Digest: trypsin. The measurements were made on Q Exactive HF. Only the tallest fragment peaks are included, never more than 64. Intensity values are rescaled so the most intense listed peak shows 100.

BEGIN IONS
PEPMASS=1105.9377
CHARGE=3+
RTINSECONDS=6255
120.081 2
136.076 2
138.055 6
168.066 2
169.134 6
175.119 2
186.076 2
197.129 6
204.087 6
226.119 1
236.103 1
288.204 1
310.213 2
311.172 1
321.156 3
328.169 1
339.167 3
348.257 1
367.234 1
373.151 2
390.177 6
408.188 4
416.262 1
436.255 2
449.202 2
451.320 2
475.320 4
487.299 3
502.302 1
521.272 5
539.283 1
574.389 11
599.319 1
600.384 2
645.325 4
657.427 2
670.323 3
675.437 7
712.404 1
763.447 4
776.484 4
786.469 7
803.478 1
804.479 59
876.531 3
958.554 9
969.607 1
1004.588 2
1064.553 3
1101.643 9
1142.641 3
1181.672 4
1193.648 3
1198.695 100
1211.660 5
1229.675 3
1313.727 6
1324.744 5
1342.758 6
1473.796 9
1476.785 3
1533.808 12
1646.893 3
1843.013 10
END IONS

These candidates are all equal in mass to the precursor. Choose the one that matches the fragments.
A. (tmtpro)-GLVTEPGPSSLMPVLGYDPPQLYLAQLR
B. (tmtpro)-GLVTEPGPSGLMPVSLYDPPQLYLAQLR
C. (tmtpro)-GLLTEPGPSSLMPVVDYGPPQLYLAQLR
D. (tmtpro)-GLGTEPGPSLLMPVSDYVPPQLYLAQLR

(tmtpro)-GLVTEPGPSSLMPVLGYDPPQLYLAQLR (A). The number of matched b and y ions is 24 for A, 18 for B, 12 for C and 11 for D.

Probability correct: 0.99
Annotated peaks: imm(Y) 136.076, internal PV-CO 169.134, y1 175.119, internal PV 197.129, internal PQ 226.119, y2 288.204, internal PVL 310.213, internal MPV 328.169, internal PGPS 339.167, internal PVLG 367.234, y3 416.262, internal PPQL 436.255, internal LGYD 449.202, b2 475.320, y4 487.299, internal PGPSSL 539.283, b3 574.389, internal PPQLY 599.319, y5 600.384, internal PVLGYD 645.325, b4-H2O 657.427, b4 675.437, internal PPQLYL 712.404, y6 763.447, a5 776.484, b5-H2O 786.469, b5 804.479, y7 876.531, b7 958.554, y8 1004.588, y9 1101.643, b9 1142.641, y10-NH3 1181.672, y10 1198.695, b10-H2O 1211.660, b10 1229.675, y11 1313.727, b11-H2O 1324.744, b11 1342.758, b12 1473.796, y12 1476.785, y13 1533.808, y14 1646.893, y16 1843.013